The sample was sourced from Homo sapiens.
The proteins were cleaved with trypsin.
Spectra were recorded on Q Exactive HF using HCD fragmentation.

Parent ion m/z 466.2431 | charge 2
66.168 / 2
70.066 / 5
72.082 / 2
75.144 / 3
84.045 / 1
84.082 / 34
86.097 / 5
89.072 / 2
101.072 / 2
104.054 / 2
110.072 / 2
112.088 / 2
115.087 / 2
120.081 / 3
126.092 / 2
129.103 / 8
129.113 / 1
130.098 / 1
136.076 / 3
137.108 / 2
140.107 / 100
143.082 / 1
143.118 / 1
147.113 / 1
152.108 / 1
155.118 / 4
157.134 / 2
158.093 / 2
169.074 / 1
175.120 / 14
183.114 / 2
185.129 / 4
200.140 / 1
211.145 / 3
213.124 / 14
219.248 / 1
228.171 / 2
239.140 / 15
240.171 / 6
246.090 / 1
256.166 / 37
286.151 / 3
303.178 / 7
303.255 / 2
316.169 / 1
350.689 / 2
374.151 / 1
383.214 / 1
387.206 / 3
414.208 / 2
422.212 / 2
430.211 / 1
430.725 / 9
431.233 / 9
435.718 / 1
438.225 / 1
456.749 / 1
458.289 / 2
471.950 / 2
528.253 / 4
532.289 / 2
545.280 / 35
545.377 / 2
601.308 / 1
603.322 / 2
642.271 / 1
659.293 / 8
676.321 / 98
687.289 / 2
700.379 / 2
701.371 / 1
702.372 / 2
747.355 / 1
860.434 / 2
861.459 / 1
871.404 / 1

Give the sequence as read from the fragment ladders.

The precursor is at m/z 466.2431, its charge is 2+, and its neutral mass is 930.472 Da.

y ions in order from the C-terminus, measured from water plus a proton (19.018):
y1 175.120: +156.102 = R
y2 303.178: +128.058 = Q
y3 431.233: +128.055 = Q
y4 545.280: +114.047 = N
y5 676.321: +131.041 = M
y 860.434: +184.113 = a gap consistent with A + L/I
Last y ion to MH+: 71.04 = A

b ladder as read from the N-terminus, with a proton (1.007) as the base:
b2 256.166: +255.159 = a gap consistent with R + V
b3 387.206: +131.040 = M

Combined: A[184.113 Da]MNQQR. These steps give only the mass of each gap.

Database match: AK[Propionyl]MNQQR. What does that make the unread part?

184.113 Da is K[Propionyl], whose residues add up to 184.121.
Whole peptide: calculated 930.471 Da, measured 930.472.

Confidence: probable, 90%
Ions assigned:
175.120 y(1)+
303.178 y(2)+
431.233 y(3)+
545.280 y(4)+
676.321 y(5)+
860.434 y(6)+
430.725 y(6)++
256.166 b(2)+
387.206 b(3)+
158.093 y(1)-NH3+
286.151 y(2)-NH3+
414.208 y(3)-NH3+
528.253 y(4)-NH3+
659.293 y(5)-NH3+
422.212 y(6)-NH3++
239.140 b(2)-NH3+
228.171 a(2)+
246.090 internal-MN
316.169 internal-K[Propionyl]M
374.151 internal-MNQ
430.211 internal-K[Propionyl]MN
84.045 imm Q-NH3
101.072 imm Q
104.054 imm M
112.088 imm R-NH3
129.113 imm R